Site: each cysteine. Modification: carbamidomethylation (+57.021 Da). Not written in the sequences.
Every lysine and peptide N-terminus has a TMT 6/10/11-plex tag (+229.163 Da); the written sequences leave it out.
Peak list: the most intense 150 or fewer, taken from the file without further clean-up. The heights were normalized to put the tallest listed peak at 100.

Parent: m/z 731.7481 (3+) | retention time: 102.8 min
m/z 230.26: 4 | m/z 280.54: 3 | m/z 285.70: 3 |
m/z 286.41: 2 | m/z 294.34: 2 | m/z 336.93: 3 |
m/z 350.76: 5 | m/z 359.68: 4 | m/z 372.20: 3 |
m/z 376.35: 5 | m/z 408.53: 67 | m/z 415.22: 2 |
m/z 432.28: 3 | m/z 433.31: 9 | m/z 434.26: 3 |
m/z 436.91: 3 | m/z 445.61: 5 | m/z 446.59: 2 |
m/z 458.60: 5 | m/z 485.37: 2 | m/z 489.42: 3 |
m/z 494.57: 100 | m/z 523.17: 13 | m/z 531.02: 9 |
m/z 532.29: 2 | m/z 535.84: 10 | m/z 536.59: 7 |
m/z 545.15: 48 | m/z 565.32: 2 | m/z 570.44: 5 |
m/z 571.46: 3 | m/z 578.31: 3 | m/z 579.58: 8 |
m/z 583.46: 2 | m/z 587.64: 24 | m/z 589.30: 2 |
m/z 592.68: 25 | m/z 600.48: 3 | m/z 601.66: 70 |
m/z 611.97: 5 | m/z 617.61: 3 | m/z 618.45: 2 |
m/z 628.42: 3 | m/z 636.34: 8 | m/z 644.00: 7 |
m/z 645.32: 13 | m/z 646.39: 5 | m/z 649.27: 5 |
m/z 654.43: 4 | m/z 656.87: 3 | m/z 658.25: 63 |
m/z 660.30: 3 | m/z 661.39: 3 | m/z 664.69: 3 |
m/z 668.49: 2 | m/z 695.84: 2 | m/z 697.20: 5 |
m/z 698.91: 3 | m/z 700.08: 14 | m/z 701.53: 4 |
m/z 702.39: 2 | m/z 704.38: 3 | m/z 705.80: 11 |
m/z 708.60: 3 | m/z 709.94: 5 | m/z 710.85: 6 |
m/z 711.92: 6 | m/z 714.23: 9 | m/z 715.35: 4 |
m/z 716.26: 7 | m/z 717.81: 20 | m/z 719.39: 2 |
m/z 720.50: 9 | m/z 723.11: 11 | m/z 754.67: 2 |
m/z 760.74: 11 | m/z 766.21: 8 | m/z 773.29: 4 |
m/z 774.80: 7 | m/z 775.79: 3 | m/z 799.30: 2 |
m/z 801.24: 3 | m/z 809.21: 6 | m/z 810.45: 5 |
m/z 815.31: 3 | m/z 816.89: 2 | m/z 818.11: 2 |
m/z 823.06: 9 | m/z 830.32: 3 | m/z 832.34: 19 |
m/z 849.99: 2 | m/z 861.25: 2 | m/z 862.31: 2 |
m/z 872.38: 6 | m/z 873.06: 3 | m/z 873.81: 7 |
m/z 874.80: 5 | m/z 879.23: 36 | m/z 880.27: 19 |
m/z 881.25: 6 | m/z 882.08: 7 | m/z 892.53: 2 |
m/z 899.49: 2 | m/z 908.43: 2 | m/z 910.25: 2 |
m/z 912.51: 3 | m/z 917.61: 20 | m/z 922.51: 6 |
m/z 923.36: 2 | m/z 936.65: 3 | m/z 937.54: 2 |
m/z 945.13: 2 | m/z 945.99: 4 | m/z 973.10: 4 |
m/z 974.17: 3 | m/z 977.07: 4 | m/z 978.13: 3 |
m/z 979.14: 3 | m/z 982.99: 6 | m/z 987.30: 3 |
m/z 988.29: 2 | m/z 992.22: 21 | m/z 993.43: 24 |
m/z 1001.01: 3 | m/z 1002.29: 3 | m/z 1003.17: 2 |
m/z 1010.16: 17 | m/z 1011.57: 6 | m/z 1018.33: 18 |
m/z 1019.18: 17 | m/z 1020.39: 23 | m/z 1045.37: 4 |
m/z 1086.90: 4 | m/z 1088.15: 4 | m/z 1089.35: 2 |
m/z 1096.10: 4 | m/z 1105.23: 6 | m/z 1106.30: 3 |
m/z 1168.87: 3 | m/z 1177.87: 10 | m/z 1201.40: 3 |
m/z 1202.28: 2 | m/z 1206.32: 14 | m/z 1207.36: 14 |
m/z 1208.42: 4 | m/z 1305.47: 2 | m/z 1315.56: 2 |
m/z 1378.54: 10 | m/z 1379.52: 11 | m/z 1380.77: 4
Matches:
1. KIDGDTIIFSNVQER, probability 99%
Mods: only the fixed ones
Precursor mass error: +0.8 ppm
Share of listed intensity explained: 47%
Backbone bonds with an ion: 10 of 14
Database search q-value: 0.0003
Protein match: Neuronal cell adhesion molecule (NRCAM, Q92823)
Location: 411-425
Species: Homo sapiens
Precursor neutral mass: 2192.222 Da
Assignments: 408.53 b3 2+ | 494.57 b5 2+ | 531.02 y4 | 545.15 b6 2+ | 592.68 b7-NH3 2+ or b7-H2O 2+ | 601.66 b7 2+ | 645.32 y5 | 646.39 y5 13C | 658.25 b8 2+ | 700.08 b2 | 714.23 y6-H2O | 715.35 y6-H2O 13C | 815.31 b3 | 832.34 b11 2+ | 872.38 b4 | 879.23 y7 | 880.27 y7 13C | 987.30 b5 | 992.22 y8 | 1010.16 b14 2+ | 1206.32 y10 | 1378.54 y12 | 1379.52 y12 13C

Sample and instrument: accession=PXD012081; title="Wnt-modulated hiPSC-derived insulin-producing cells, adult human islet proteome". The sample derives from Homo sapiens. Sample conditions: run type: fraction series; material: hiPSC-derived pancreatic endocrine cells and adult pancreatic islets (mixed in TMT pool); extract: basic pH reversed-phase peptide fraction. Digestion: trypsin. The instrument in this experiment was Orbitrap Fusion; ions were fragmented by CID. Fragment masses are of low resolution, good to about 0.5 m/z.